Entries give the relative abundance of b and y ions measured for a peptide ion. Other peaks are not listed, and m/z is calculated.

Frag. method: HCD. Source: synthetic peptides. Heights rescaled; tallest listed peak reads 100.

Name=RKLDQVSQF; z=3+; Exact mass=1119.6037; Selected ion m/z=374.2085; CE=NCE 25
827.473 | 6 = b7;
740.441 | 10 = b6;
641.373 | 21 = b5;
513.314 | 16 = b4;
478.270 | 18 = b8++;
414.240 | 44 = b7++;
398.287 | 4 = b3;
370.724 | 44 = b6++;
321.190 | 10 = b5++;
285.203 | 2 = b2;
257.161 | 10 = b4++;
166.086 | 100 = y1
END

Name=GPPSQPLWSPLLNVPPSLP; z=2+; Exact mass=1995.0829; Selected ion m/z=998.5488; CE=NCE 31
1486.805 | 11 = b14;
1387.737 | 3 = b13;
1273.694 | 2 = b12;
1160.610 | 3 = b11;
1046.625 | 1 = y10;
950.473 | 9 = b9;
863.441 | 12 = b8;
677.362 | 5 = b7;
609.361 | 1 = y6;
510.292 | 100 = y5;
467.225 | 10 = b5;
413.239 | 9 = y4;
339.166 | 1 = b4;
252.134 | 3 = b3;
229.155 | 7 = y2;
155.081 | 3 = b2;
116.071 | 9 = y1
END

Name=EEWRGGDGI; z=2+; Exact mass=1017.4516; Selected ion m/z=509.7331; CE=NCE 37
889.416 | 14 = y8;
887.364 | 21 = b8;
830.343 | 24 = b7;
760.374 | 59 = y7;
715.316 | 7 = b6;
574.294 | 26 = y6;
259.092 | 7 = b2;
189.123 | 29 = y2;
132.102 | 100 = y1
END

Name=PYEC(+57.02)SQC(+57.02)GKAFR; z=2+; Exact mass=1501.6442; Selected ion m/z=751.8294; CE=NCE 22
1328.540 | 19 = b11;
1242.535 | 42 = y10;
1181.471 | 11 = b10;
1113.493 | 39 = y9;
1110.434 | 23 = b9;
953.462 | 36 = y8;
925.318 | 7 = b7;
866.430 | 16 = y7;
765.287 | 14 = b6;
738.372 | 26 = y6;
703.303 | 64 = y11++;
621.771 | 100 = y10++;
578.341 | 20 = y5;
557.250 | 21 = y9++;
550.197 | 20 = b4;
393.224 | 46 = y3;
390.166 | 46 = b3;
322.187 | 15 = y2;
261.123 | 25 = b2;
175.119 | 25 = y1
END

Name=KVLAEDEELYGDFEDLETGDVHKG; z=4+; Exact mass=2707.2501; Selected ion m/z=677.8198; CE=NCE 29
1346.622 | 6 = y12;
1199.554 | 10 = y11;
1070.511 | 25 = y10;
1027.531 | 52 = b9;
955.484 | 20 = y9;
914.447 | 100 = b8;
897.913 | 16 = y16++;
842.400 | 46 = y8;
841.371 | 77 = y15++;
785.404 | 29 = b7;
759.839 | 77 = y14++;
731.328 | 18 = y13++;
713.358 | 36 = y7;
673.815 | 27 = y12++;
656.361 | 16 = b6;
612.310 | 25 = y6;
600.281 | 6 = y11++;
561.250 | 8 = y15+++;
555.289 | 7 = y5;
541.334 | 9 = b5;
440.262 | 15 = y4;
412.292 | 8 = b4;
341.255 | 5 = b3;
341.193 | 22 = y3;
228.171 | 9 = b2;
204.134 | 24 = y2
END

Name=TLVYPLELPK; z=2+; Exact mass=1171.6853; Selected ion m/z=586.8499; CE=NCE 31
1071.645 | 1 = y9;
958.561 | 35 = y8;
859.492 | 43 = y7;
696.429 | 60 = y6;
687.408 | 2 = b6;
599.376 | 3 = y5;
574.324 | 1 = b5;
486.292 | 5 = y4;
477.271 | 1 = b4;
430.250 | 5 = y7++;
357.250 | 9 = y3;
348.718 | 15 = y6++;
314.207 | 27 = b3;
300.192 | 1 = y5++;
244.166 | 16 = y2;
215.139 | 100 = b2;
147.113 | 2 = y1
END